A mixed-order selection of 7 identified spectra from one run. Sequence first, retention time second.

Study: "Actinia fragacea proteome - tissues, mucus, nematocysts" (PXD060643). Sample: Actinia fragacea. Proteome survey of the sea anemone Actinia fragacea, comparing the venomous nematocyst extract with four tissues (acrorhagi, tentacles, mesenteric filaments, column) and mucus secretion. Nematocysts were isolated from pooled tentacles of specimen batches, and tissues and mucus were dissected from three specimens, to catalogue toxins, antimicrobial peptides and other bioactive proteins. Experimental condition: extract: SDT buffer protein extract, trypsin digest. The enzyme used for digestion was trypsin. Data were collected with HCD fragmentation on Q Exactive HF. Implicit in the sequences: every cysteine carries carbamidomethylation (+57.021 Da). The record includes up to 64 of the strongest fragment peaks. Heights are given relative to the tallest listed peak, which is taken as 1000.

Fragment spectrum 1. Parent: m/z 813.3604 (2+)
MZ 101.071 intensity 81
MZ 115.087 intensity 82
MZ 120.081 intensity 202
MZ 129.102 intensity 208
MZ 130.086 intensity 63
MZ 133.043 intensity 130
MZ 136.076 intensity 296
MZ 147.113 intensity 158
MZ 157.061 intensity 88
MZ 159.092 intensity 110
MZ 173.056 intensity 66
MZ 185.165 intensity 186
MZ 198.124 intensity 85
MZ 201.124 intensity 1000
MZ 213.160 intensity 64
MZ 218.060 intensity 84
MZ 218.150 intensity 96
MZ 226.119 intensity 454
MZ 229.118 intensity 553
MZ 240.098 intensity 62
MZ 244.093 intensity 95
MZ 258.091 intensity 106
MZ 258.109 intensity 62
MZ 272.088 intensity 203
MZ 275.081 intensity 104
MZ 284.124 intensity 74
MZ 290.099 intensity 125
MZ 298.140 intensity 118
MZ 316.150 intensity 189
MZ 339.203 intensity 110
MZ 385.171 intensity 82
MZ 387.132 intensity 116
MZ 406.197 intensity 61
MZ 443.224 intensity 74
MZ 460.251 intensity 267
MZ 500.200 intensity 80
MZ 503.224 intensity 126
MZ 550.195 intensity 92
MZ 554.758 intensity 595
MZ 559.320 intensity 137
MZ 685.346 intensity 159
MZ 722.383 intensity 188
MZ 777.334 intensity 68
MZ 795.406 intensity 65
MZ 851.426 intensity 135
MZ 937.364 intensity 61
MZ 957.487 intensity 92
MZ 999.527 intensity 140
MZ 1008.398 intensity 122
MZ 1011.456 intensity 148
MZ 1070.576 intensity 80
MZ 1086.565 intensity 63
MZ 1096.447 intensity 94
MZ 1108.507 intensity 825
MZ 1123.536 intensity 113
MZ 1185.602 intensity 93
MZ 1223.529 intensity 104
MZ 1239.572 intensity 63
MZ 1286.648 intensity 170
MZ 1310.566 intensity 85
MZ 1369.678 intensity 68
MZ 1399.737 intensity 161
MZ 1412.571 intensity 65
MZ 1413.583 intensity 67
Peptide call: DLSSDPCEYVNQAK
Est. probability: 99%
Close rivals: none close
Peaks accounted for: y1 +K (147.11), y2 +A (218.15), y4 +NQ (460.25), y5 +V (559.32), y6 +Y (722.38), y7 +E (851.43), y8 +C (1011.46), y9 +P (1108.51), y9²⁺ (554.76), y10 +D (1223.53), y11 +S (1310.57), b2 +DL (229.12), b3 +S (316.15), y1-H2O (129.10), y1-NH3 (130.09), y4-NH3 (443.22), b3-H2O (298.14), b4-H2O (385.17), b5-H2O (500.20), a2 (201.12), PC internal (258.09), SSD-H2O internal (272.09), SSD internal (290.10), PCE internal (387.13), PCEY internal (550.20), imm(Q) (101.07), imm(C(cam)) (133.04), imm(Y) (136.08)
Eluted at 42.3 min

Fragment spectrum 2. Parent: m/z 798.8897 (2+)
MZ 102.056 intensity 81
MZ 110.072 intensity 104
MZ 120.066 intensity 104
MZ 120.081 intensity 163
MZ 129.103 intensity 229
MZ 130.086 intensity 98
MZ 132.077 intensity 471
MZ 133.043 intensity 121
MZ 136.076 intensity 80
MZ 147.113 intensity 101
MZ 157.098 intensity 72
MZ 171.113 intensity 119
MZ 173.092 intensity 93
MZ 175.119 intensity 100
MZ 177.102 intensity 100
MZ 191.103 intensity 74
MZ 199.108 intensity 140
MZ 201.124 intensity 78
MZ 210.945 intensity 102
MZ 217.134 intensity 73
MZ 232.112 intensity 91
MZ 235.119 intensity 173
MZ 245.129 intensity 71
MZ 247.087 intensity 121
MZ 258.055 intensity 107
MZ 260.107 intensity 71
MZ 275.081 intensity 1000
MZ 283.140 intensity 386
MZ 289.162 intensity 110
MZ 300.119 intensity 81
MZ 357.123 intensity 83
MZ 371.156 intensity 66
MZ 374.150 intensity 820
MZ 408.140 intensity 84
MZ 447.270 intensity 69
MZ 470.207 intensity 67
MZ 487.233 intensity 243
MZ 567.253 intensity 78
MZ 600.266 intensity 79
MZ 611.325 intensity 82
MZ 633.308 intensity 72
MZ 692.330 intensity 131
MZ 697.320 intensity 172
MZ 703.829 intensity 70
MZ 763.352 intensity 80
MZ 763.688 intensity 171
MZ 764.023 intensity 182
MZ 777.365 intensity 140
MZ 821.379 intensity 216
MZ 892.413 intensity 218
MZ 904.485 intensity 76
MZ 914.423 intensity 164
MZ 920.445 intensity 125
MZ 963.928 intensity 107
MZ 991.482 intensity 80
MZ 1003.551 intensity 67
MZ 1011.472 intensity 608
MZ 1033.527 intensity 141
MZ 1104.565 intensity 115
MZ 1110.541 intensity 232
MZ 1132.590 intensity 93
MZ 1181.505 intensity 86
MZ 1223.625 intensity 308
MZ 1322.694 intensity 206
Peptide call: NCVIVPHIGSAEEAT
Est. probability: 99%
Close rivals: none close
Peaks accounted for: y1 +T (120.07), y2 +A (191.10), y8 (777.37), y9 +H (914.42), y10 +P (1011.47), y11 +V (1110.54), y12 +I (1223.63), y13 +V (1322.69), b2 +NC (275.08), b3 +V (374.15), b4 +I (487.23), y1-H2O (102.06), y2-H2O (173.09), b2-NH3 (258.06), b3-NH3 (357.12), b4-NH3 (470.21), a2 (247.09), IG internal (171.11), CV-CO internal (232.11), PH internal (235.12), CV internal (260.11), IVPH internal (447.27), imm(H) (110.07), imm(C(cam)) (133.04)
Eluted at 43.3 min

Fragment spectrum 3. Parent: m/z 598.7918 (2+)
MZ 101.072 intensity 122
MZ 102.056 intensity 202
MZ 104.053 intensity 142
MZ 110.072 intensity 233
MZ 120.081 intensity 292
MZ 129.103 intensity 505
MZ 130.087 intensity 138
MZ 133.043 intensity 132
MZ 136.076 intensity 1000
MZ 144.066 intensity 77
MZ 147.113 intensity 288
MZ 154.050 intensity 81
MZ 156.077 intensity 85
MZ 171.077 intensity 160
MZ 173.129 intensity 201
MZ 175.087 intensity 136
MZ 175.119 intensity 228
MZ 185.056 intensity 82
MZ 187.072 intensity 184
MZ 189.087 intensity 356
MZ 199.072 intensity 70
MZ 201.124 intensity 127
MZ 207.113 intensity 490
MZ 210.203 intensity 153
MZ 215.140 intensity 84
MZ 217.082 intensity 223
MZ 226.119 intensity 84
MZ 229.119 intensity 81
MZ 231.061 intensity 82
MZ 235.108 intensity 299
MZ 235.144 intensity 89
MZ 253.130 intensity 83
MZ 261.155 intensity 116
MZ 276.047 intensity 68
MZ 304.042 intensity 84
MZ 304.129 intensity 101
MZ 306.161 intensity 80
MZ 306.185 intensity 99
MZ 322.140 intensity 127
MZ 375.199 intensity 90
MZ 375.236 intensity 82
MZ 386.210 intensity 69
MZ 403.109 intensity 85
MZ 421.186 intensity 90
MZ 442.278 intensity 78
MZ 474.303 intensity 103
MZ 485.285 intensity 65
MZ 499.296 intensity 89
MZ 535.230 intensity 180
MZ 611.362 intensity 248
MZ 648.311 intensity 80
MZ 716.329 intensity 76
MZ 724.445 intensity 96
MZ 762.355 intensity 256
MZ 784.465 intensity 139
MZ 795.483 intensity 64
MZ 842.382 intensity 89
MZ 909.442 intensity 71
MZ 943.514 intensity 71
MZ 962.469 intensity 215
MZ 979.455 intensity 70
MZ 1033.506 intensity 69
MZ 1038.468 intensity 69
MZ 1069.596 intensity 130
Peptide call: YASINLCNNK
Est. probability: 99%
Close rivals: none close
Peaks accounted for: y1 +K (147.11), y2 +N (261.16), y3 +N (375.20), y4 +C (535.23), y5 +L (648.31), y6 +N (762.36), y8 +SI (962.47), y9 +A (1033.51), b2 +YA (235.11), b3 +S (322.14), y1-H2O (129.10), y1-NH3 (130.09), b3-H2O (304.13), a2 (207.11), imm(C(cam)) (133.04), imm(Y) (136.08)
Eluted at 27.4 min

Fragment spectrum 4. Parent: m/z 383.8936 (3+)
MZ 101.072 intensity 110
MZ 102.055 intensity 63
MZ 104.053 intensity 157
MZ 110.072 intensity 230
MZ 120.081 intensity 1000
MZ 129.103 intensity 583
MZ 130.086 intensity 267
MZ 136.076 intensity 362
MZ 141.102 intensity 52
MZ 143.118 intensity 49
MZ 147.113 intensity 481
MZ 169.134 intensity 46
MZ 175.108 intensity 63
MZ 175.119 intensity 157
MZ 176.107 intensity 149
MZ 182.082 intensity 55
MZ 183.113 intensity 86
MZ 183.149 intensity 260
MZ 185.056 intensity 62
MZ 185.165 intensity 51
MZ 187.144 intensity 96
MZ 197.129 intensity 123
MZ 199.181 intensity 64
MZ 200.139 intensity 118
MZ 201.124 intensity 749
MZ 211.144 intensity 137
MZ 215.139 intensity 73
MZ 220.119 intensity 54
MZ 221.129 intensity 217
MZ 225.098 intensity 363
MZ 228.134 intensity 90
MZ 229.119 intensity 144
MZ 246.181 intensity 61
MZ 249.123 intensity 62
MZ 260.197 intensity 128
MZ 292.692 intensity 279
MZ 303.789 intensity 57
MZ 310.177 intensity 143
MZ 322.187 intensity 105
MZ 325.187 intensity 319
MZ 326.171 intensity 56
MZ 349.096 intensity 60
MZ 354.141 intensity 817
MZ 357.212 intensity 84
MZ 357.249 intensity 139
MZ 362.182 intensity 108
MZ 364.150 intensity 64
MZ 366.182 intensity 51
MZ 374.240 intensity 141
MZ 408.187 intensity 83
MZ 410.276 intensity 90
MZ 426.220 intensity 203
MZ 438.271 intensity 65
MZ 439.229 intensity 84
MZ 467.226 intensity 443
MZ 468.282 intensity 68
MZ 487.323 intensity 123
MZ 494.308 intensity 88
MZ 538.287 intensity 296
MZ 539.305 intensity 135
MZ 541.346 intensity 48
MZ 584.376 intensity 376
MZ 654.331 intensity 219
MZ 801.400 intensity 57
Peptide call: SHELVPINIK
Est. probability: 99%
Close rivals: none close
Peaks accounted for: y1 +K (147.11), y2 +I (260.20), y3 +N (374.24), y4 +I (487.32), y5 +P (584.38), y5²⁺ (292.69), b2 +SH (225.10), b3 +E (354.14), b4 +L (467.23), y1-H2O (129.10), y1-NH3 (130.09), y3-NH3 (357.21), a4 (439.23), PIN internal (325.19), PINI internal (438.27), imm(E) (102.06), imm(H) (110.07)
Eluted at 34.6 min

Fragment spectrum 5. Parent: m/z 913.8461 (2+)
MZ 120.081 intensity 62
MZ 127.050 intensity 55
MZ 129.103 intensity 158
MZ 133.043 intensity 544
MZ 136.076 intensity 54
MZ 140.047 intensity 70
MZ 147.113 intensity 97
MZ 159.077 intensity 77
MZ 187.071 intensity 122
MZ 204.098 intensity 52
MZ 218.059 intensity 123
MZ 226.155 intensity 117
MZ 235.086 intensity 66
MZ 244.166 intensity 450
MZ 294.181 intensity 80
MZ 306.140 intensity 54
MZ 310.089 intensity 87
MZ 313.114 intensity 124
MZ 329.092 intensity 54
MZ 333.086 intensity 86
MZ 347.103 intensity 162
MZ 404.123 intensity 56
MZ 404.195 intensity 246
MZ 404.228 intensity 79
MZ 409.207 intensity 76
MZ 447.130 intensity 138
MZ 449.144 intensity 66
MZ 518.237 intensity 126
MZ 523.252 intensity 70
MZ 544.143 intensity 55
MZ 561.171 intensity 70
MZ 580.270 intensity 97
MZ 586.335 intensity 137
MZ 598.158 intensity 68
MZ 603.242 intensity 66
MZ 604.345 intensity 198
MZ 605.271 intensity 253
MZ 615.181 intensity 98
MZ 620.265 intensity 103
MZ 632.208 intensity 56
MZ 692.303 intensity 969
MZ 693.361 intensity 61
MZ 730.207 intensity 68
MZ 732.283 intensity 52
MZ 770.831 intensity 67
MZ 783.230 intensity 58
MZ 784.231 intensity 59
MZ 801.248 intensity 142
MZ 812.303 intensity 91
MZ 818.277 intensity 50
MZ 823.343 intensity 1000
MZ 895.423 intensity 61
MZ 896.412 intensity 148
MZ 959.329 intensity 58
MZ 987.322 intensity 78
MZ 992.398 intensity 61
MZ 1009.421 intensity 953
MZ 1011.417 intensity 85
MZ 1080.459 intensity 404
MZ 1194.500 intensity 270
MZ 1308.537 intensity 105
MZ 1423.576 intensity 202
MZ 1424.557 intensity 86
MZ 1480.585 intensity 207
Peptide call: GECGN[Deamidated]NNAWMSSNCPK
Est. probability: 95%
Close rivals: none close
Peaks accounted for: y1 +K (147.11), y2 +P (244.17), y3 +C (404.20), y4 +N (518.24), y5 +S (605.27), y6 +S (692.30), y7 +M (823.34), y8 +W (1009.42), y9 +A (1080.46), y10 +N (1194.50), y11 +N (1308.54), y12 +N[Deamidated] (1423.58), y13 +G (1480.59), b2 +GE (187.07), b3 +C (347.10), b4 +G (404.12), b8 (818.28), y1-H2O (129.10), y2-H2O (226.16), y8-NH3 (992.40), y13-NH3²⁺ (732.28), y14-NH3²⁺ (812.30), b3-H2O (329.09), b6-H2O (615.18), b7-NH3 (730.21), b8-NH3 (801.25), b9-NH3 (987.32), a2 (159.08), CG internal (218.06), CGN[Deamidated] internal (333.09), CGN[Deamidated]N internal (447.13), SSNC internal (449.14), imm(C(cam)) (133.04)
Eluted at 31.1 min

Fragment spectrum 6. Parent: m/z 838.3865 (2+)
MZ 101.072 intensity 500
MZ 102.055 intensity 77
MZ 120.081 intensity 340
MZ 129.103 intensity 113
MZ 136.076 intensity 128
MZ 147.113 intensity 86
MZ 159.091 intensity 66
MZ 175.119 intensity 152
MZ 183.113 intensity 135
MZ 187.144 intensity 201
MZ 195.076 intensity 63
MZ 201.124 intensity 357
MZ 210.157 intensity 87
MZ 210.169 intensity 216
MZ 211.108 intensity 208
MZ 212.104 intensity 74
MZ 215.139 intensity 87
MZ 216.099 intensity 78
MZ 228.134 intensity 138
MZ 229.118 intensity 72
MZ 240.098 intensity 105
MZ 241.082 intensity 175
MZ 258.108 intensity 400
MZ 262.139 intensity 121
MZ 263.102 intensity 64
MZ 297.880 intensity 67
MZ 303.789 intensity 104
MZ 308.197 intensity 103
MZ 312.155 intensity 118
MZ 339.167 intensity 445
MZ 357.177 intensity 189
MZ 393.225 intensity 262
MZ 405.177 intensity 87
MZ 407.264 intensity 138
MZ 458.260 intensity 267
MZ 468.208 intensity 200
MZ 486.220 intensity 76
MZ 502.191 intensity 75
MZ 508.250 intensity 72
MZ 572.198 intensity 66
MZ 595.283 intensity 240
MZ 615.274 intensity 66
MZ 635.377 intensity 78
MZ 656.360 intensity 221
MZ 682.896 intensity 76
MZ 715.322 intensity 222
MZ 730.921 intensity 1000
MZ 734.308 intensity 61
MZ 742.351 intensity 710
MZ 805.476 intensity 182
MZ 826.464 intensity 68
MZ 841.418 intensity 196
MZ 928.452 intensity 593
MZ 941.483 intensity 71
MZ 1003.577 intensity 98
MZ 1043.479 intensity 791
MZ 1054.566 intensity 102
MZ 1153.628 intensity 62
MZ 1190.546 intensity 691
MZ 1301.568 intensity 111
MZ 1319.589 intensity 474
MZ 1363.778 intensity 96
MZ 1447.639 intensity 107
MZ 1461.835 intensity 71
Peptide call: EVQEFDSVFSDFAR
Est. probability: 99%
Close rivals: none close
Peaks accounted for: y1 +R (175.12), y3 +FA (393.23), y4 +D (508.25), y5 +S (595.28), y6 +F (742.35), y7 +V (841.42), y8 +S (928.45), y9 +D (1043.48), y10 +F (1190.55), y11 +E (1319.59), y12 +Q (1447.64), b2 +EV (229.12), b3 +Q (357.18), b4 +E (486.22), y11-H2O (1301.57), y12-H2O²⁺ (715.32), b2-H2O (211.11), b3-H2O (339.17), b4-H2O (468.21), b5-H2O (615.27), a1 (102.06), a2 (201.12), VQ internal (228.13), QE-H2O internal (240.10), QE internal (258.11), FD internal (263.10), QEF internal (405.18), imm(Q) (101.07), imm(F) (120.08)
Eluted at 71.7 min

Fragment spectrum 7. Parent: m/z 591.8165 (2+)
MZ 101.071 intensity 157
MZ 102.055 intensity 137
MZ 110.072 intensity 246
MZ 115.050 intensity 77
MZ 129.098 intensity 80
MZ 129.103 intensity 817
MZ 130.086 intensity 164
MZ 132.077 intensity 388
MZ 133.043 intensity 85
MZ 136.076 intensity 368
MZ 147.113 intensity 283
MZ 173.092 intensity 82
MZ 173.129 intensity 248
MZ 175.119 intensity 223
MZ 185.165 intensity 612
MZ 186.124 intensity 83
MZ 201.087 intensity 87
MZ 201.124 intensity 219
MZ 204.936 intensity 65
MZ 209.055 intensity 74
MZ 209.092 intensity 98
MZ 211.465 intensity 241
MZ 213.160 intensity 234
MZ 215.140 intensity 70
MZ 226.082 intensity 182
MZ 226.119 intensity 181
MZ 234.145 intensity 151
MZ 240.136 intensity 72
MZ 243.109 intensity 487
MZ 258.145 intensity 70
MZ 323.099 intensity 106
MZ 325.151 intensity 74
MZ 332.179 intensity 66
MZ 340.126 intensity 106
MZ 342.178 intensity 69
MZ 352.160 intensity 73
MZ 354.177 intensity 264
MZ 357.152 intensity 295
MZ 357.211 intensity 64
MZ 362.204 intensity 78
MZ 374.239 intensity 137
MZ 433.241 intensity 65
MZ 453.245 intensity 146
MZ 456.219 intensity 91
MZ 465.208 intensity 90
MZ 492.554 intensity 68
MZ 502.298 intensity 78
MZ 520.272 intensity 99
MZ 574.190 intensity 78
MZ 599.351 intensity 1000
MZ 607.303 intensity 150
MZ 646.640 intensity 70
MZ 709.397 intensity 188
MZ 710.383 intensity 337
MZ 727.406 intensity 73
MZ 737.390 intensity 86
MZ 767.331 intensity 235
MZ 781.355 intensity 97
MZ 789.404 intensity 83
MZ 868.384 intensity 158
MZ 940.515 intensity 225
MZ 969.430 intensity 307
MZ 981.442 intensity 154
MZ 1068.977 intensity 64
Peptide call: NQNVQPQQVK
Est. probability: 99%
Close rivals: none close
Peaks accounted for: y1 +K (147.11), y3 +QV (374.24), y4 +Q (502.30), y5 +P (599.35), y6 +Q (727.41), y8 +NV (940.52), b2 +NQ (243.11), b3 +N (357.15), b4 +V (456.22), y1-H2O (129.10), y1-NH3 (130.09), y3-NH3 (357.21), y6-NH3 (710.38), b2-NH3 (226.08), b3-NH3 (340.13), QNV internal (342.18), QPQ internal (354.18), VQPQ internal (453.25), imm(Q) (101.07)
Eluted at 10.3 min